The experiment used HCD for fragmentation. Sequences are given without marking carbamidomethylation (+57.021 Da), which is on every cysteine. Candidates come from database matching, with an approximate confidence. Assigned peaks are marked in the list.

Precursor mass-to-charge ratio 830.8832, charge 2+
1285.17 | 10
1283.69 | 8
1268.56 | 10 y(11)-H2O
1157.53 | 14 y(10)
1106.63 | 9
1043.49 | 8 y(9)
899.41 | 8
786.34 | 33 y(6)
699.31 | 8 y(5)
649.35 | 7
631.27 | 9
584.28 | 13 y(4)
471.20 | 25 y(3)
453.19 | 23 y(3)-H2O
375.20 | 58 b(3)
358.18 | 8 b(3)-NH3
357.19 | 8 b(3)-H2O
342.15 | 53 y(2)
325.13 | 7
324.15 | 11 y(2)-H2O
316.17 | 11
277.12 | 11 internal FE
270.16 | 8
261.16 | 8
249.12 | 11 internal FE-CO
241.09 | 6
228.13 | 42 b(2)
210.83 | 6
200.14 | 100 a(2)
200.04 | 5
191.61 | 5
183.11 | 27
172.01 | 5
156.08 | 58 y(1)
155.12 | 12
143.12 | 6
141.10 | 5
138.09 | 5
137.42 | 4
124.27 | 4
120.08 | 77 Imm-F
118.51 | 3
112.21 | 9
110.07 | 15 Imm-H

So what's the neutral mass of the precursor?
1659.752 Da, where the mass equals 2 times (m/z − 1.00728).

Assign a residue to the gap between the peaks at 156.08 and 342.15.
It works out to 186.07, which fits tryptophan (W) (residue mass 186.08).

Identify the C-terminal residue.
H (histidine).

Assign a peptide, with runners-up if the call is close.
- NLFENGSLSDIEWH (confident)